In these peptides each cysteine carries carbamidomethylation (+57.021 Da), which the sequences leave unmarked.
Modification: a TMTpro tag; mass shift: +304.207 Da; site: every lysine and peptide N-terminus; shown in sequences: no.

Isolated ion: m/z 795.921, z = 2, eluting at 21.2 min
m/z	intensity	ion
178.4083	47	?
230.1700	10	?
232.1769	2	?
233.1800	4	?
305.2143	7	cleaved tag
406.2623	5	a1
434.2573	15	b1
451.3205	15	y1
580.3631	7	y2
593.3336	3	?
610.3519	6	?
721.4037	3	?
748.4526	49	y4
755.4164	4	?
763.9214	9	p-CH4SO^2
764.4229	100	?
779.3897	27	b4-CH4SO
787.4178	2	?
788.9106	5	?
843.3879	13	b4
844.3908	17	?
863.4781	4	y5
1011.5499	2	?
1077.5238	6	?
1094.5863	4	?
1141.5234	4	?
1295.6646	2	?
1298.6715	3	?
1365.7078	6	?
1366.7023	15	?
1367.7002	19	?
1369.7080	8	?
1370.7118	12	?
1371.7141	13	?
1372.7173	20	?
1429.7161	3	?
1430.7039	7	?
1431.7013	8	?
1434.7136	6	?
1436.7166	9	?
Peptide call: EM(ox)FDPAEK 0.99
Formula: C58[13C]14H113N11[15N]4O22S
Intensity explained: 30%
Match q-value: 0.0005
Organism: Homo sapiens
Observed mass: 1589.827 Da
Order taken from the database: M2-F3, P5-A6

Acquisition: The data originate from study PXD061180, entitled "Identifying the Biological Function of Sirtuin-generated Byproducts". The origin of the sample is Homo sapiens. Recorded for this sample: strain: HCT116; material: cell lysate; extract: soluble fraction after 48-58 °C heat gradient; multiplexed treatments: water control, O-acetyl-ADP-ribose, ADP-ribose, nicotinamide, NAD, AMP (1 mM each). Enzymatic digestion was performed using trypsin. The spectra come from Orbitrap Fusion Lumos, and fragmentation was by HCD.